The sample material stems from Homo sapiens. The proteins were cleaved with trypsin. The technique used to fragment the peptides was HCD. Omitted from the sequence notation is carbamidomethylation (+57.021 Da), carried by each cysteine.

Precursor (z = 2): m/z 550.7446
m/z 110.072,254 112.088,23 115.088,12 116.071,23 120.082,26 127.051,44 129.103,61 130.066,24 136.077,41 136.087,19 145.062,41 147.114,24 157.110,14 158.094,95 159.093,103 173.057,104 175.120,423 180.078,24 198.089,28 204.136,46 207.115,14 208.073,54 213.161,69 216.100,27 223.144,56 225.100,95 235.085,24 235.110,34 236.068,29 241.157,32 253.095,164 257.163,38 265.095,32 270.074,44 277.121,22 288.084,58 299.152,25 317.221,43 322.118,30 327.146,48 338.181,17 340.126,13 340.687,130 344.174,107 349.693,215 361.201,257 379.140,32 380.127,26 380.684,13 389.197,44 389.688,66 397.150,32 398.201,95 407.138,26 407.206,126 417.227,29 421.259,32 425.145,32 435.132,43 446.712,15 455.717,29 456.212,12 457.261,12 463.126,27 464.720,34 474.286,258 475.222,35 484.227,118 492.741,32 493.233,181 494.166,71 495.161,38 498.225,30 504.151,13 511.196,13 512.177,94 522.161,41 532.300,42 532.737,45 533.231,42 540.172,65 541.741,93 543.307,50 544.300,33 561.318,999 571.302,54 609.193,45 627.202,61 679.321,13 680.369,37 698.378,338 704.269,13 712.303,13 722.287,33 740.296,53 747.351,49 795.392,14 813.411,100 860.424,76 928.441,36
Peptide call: DGN[Deamidated]DHSLWR, probability 99%
Modified residues: deamidation on N3; Elemental formula: C46H65N15O17; Error: +5.8 ppm; Intensity explained: 72%; Bond coverage: 8 of 8; Observed mass: 1099.475 Da; Stretches of unproven order: none
Fragment matches:
immonium H	110.072
immonium R-NH3	112.088
a2	145.062
y1-H2O	157.110
y1-NH3	158.094
immonium W	159.093
b2	173.057
y1	175.120
int. HS	225.100
int. DH	253.095
b3-H2O	270.074
b3	288.084
int. DHS-H2O	322.118
int. DHS	340.126
y5-H2O^2+	340.687
y2-NH3	344.174
y5^2+	349.693
y2	361.201
y6-H2O^2+	398.201
y6^2+	407.206
int. GN[Deamidated]DH	425.145
y7-H2O^2+	455.717
y3-NH3	457.261
y7^2+	464.720
y3	474.286
y8-H2O^2+	484.227
y8^2+	493.233
a5	512.177
b5-H2O	522.161
b5	540.172
prec-H2O^2+	541.741
y4-H2O	543.307
y4	561.318
b6-H2O	609.193
b6	627.202
y5-H2O	680.369
y5	698.378
b7	740.296
y6-H2O	795.392
y6	813.411
y7	928.441